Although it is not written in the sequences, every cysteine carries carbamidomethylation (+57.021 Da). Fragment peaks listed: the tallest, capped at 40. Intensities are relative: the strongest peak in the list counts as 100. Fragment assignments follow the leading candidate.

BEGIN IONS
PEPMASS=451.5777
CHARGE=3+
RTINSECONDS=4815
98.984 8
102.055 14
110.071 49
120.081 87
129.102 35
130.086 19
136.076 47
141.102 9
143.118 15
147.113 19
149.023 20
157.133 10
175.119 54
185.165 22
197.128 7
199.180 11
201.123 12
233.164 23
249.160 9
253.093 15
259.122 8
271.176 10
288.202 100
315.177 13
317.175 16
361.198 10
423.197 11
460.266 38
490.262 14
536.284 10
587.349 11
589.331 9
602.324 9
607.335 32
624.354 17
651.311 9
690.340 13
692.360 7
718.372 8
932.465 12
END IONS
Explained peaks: y1 +R 175.12 | y2 +I 288.20 | y4 +SD 490.26 | y5 +V 589.33 | y6 +E 718.37 | y8 +DV 932.47 | b5 536.28 | y2-17 271.18 | a2 143.12 | GIHD internal 423.20 | imm E 102.06 | imm H 110.07
Best candidate: IGIHDVEVSDIR 99%
Calculated monoisotopic mass: 1351.7096 Da | Error: +1.2 ppm | Explained intensity: 37% | Measured neutral mass: 1351.711 Da | Residues whose order the peaks leave open: I1-H4, S9-D10

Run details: The sample was sourced from Schistosoma mansoni. Enzyme: trypsin.